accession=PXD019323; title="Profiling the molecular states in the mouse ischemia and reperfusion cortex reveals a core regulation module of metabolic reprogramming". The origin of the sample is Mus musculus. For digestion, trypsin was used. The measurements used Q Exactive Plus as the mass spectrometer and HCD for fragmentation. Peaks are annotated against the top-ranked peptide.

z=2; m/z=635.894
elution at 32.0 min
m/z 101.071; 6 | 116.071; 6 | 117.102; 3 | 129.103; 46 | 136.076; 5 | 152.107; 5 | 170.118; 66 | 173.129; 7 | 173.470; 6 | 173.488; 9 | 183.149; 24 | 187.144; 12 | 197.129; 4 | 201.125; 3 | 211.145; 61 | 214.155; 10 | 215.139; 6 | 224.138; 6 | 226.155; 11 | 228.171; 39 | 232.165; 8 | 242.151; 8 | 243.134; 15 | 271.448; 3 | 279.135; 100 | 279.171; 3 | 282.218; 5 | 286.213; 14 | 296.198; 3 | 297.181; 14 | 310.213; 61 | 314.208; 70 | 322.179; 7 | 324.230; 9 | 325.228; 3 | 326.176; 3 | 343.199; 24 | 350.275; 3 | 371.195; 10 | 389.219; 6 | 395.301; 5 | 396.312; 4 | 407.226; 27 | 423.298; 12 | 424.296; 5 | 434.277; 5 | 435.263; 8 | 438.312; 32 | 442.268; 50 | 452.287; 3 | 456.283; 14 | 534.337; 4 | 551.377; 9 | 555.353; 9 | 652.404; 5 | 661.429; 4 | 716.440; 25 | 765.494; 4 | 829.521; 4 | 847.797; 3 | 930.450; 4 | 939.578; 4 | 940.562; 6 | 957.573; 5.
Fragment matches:
- 101.071: imm Q
- 136.076: imm Y
- 279.135: y2
- 286.213: a2
- 296.198: b2-H2O
- 297.181: b2-NH3
- 310.213: internal PLV
- 314.208: b2
- 324.230: internal LPL
- 389.219: y3-H2O
- 407.226: y3
- 423.298: internal LPLV
- 438.312: internal PLVK
- 442.268: b3
- 452.287: internal QLPL
- 456.283: internal K[+86.0368]QL
- 555.353: b4
- 652.404: b5
- 716.440: y6
- 765.494: b6
- 829.521: y7
- 940.562: y8-NH3
- 957.573: y8
Best candidate: VK[+86.0368]QLPLVKPY
Assignment confidence: 0.90
PTMs: hydroxyisobutyrylation on K2; Calculated mass: 1269.7697 Da; Measured neutral mass: 1269.773 Da; Residues the ladder does not order: V1-K2, P9-Y10